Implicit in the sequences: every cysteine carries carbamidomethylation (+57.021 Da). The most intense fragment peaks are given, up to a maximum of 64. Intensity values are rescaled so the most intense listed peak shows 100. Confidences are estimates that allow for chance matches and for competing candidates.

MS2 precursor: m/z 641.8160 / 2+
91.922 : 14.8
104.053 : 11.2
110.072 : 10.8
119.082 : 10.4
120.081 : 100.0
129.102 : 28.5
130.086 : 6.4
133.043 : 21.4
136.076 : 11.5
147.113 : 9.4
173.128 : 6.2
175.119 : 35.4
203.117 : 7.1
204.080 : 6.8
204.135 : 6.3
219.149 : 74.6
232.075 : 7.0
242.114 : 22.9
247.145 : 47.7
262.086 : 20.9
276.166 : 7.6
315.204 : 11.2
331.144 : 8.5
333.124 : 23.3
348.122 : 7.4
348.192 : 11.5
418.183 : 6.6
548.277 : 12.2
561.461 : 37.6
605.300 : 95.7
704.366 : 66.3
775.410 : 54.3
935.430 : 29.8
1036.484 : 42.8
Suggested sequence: VFTCAVGSTANR
Probability correct: 0.99
Close rivals: none
Mods: only the fixed ones
Formula: C53H87N17O18S
Calculated mass: 1281.6136 Da
Explained intensity: 75%
From protein: Protein mono-ADP-ribosyltransferase PARP4 (Parp4, E9PYK3)
Protein positions: 992-1003
Protein's organism: Mus musculus
Measured neutral mass: 1281.617 Da
Fragment matches:
ion	m/z
imm. F	120.08
y6	605.30
a2	219.15
y7	704.37
y8	775.41
b2	247.15
y10	1036.48
y1	175.12
y9	935.43
internal TCA	333.12
imm. C(cam)	133.04
internal TC	262.09
y5	548.28
b3	348.19
internal CAV	331.14
internal CA	232.08
internal CA-CO	204.08

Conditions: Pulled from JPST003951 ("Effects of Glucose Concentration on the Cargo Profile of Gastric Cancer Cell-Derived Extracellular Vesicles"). Organism(s): Mus musculus. Recorded for this sample: strain: GAN-KP gastric cancer cells; material: extracellular vesicles from conditioned medium. Digested with trypsin. Measured on Q Exactive.